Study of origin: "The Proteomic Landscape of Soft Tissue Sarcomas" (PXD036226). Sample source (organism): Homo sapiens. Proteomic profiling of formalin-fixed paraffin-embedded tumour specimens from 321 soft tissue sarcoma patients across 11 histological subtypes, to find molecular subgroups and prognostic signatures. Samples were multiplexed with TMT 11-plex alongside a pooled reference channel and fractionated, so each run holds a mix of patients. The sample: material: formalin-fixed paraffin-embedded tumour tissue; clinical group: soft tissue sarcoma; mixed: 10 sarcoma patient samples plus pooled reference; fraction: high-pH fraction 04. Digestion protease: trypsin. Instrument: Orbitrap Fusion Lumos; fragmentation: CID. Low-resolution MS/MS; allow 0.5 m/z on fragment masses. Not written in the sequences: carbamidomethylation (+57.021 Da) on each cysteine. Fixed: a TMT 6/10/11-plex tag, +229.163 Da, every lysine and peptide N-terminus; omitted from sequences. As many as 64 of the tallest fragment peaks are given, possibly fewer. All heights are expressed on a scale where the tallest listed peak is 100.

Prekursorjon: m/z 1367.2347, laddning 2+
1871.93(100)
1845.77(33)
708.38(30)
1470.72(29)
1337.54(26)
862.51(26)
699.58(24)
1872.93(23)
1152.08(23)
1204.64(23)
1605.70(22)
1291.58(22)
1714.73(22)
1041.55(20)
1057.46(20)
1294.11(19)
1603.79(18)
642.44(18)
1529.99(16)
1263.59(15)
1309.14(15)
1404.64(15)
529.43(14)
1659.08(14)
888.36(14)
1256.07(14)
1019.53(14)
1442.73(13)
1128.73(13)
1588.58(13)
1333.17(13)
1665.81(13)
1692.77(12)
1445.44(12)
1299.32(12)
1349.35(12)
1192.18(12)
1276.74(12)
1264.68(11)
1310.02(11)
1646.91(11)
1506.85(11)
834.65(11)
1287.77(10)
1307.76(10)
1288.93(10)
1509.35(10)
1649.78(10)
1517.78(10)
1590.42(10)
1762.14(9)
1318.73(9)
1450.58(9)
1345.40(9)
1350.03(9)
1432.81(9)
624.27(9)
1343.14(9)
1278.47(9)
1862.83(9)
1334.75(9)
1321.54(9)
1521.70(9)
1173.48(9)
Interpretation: LVSIGYPQELLSFAYDSTFPTR
Assignment confidence: very strong, 99%
PTMs: only the fixed ones
Monoisotopic mass: 2732.4264 Da
Error: +10.4 ppm
Backbone bonds with an ion: 11 of 21
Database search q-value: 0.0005
Fragment matches: 1871.93: y16 | 708.38: y6 | 862.51: b6 | 699.58: b5 | 1872.93: y16 M+1 | 1204.64: y10 | 1291.58: y11 | 1057.46: y9 | 642.44: b4 | 1529.99: b12 | 1404.64: y12 | 529.43: b3 | 1442.73: b11 | 1646.91: y14 | 1517.78: y13